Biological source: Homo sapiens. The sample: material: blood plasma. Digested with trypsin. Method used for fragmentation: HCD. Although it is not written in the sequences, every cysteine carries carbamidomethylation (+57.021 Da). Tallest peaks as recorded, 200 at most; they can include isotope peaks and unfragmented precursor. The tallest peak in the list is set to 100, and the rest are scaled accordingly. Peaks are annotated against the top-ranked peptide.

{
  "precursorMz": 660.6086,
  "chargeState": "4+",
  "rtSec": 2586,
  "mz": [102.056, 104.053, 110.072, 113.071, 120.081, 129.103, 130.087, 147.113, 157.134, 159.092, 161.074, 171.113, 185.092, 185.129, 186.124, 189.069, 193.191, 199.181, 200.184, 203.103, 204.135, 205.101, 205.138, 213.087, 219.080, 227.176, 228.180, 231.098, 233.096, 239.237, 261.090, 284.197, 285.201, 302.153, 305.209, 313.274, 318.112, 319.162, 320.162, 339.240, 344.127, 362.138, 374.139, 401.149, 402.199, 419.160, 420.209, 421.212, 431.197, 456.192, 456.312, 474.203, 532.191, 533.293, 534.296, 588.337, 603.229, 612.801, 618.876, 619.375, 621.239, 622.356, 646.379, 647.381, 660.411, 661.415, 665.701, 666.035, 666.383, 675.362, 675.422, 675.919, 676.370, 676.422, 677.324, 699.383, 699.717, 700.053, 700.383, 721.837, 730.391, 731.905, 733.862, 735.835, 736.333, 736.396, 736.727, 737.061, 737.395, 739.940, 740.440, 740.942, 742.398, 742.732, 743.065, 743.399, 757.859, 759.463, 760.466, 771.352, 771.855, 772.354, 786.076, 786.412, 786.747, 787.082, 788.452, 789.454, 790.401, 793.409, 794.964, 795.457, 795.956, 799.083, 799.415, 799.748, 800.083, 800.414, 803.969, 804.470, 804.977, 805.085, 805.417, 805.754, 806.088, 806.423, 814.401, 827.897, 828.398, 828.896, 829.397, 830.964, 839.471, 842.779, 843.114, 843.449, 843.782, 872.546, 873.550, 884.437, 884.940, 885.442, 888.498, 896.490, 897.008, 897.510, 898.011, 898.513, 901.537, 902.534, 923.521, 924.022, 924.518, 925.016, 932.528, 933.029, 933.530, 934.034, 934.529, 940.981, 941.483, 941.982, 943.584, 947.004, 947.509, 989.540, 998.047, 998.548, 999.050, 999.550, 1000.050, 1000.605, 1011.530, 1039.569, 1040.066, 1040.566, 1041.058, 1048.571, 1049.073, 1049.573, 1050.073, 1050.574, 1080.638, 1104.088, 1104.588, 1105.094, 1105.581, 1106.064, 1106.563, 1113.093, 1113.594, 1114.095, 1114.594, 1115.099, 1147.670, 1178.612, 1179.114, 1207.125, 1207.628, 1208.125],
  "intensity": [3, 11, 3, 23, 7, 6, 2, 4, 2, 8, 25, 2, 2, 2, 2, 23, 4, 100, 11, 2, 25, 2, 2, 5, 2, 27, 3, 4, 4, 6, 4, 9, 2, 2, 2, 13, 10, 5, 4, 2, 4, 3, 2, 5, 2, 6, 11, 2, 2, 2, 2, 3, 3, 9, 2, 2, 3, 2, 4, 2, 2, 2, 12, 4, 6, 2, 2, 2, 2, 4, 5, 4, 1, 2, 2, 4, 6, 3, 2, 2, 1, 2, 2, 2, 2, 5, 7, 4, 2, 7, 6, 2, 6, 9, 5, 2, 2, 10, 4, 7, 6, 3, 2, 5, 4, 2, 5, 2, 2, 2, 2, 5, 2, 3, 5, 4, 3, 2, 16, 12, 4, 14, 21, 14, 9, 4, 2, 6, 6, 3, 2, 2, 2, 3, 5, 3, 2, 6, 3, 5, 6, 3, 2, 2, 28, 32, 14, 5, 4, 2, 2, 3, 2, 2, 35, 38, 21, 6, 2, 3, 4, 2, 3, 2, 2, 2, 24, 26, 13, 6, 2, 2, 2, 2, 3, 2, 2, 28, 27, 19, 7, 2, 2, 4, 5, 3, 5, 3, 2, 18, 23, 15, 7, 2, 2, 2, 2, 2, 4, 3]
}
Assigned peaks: y1 +K = 147.113; y2 +G = 204.135; y3 +D = 319.162; y4 +T = 420.209; y5 +L = 533.293; y6 +L = 646.379; y7 +I = 759.463; y8 +I = 872.546; y9 +A = 943.584; y10 +H = 1080.638; y11²⁺ +R = 618.876; y12²⁺ +I = 675.422; y13²⁺ +E = 739.940; y14²⁺ +Q = 803.969; y15²⁺ +W = 897.008; y16²⁺ +A = 932.528; y17²⁺ +M = 998.047; y17³⁺ = 665.701; y18²⁺ +T = 1048.571; y18³⁺ = 699.383; y19²⁺ +E = 1113.093; y19³⁺ = 742.398; y20²⁺ +M = 1178.612; y20³⁺ = 786.076; y21²⁺ +G = 1207.125; y21³⁺ = 805.085; y22³⁺ +L = 842.779; b2 +LL = 227.176; b3 +G = 284.197; b15²⁺ = 884.437; b16²⁺ +I = 940.981; y1-H2O = 129.103; y1-NH3 = 130.087; y2-H2O = 186.124; y4-H2O = 402.199; y14-H2O²⁺ = 794.964; y14-NH3²⁺ = 795.457; y15-NH3²⁺ = 888.498; y16-H2O²⁺ = 923.521; y16-NH3²⁺ = 924.022; y17-NH3²⁺ = 989.540; y18-H2O²⁺ = 1039.569; y19-H2O²⁺ = 1104.088; a2 = 199.181; int(AI-CO) = 157.134; int(GM-CO) = 161.074; int(LG) = 171.113; int(AI) = 185.129; int(GM) = 189.069; int(ET-CO) = 203.103; int(TM-CO) = 205.101; int(ET-H2O) = 213.087; int(ET) = 231.098; int(TM) = 233.096; int(ME) = 261.090; int(LGM) = 302.153; int(GME) = 318.112; int(MET-H2O) = 344.127; int(MET) = 362.138; int(GMET) = 419.160; int(LGME) = 431.197; immonium E = 102.056; immonium M = 104.053; immonium H = 110.072; immonium W = 159.092; a2 13C = 200.184; y2 13C = 205.138; b2 13C = 228.180; b3 13C = 285.201; y4 13C = 421.212; y5 13C = 534.296; y11²⁺ 13C = 619.375; y6 13C = 647.381; y17³⁺ 13C = 666.035; y12²⁺ 13C = 675.919; y12²⁺ 13C2 = 676.422; y18³⁺ 13C = 699.717; y18³⁺ 13C2 = 700.053; y18³⁺ 13C3 = 700.383; y13²⁺ 13C = 740.440; y13²⁺ 13C2 = 740.942; y19³⁺ 13C = 742.732; y19³⁺ 13C2 = 743.065; y19³⁺ 13C3 = 743.399; y7 13C = 760.466; y20³⁺ 13C = 786.412; y20³⁺ 13C2 = 786.747; y20³⁺ 13C3 = 787.082; y14-NH3²⁺ 13C = 795.956; y14²⁺ 13C = 804.470; y14²⁺ 13C2 = 804.977; y21³⁺ 13C = 805.417; y21³⁺ 13C2 = 805.754; y21³⁺ 13C3 = 806.088; y22³⁺ 13C = 843.114; y22³⁺ 13C2 = 843.449; y22³⁺ 13C3 = 843.782; y8 13C = 873.550; b15²⁺ 13C = 884.940; b15²⁺ 13C2 = 885.442; y15²⁺ 13C = 897.510; y15²⁺ 13C2 = 898.011; y15²⁺ 13C3 = 898.513; y16-NH3²⁺ 13C = 924.518; y16-NH3²⁺ 13C2 = 925.016; y16²⁺ 13C = 933.029; y16²⁺ 13C2 = 933.530; y16²⁺ 13C3 = 934.034; b16²⁺ 13C = 941.483; b16²⁺ 13C2 = 941.982; y17²⁺ 13C = 998.548; y17²⁺ 13C2 = 999.050; y17²⁺ 13C3 = 999.550; y18-H2O²⁺ 13C = 1040.066; y18-H2O²⁺ 13C2 = 1040.566; y18²⁺ 13C = 1049.073; y18²⁺ 13C2 = 1049.573; y18²⁺ 13C3 = 1050.073; y19-H2O²⁺ 13C = 1104.588; y19-H2O²⁺ 13C2 = 1105.094; y19²⁺ 13C = 1113.594; y19²⁺ 13C2 = 1114.095; y19²⁺ 13C3 = 1114.594; y20²⁺ 13C = 1179.114; y21²⁺ 13C = 1207.628; y21²⁺ 13C2 = 1208.125
Sequence: LLGMETMAWQEIRHAIILLTDGK
Posterior probability: 99%
Modifications: none
Molecular formula: C118H195N31O33S2
Theoretical neutral mass: 2638.3975 Da
Bonds covered: 22 of 22
Source protein: Complement C2 (C2, P06681)
Residues whose order the peaks leave open: none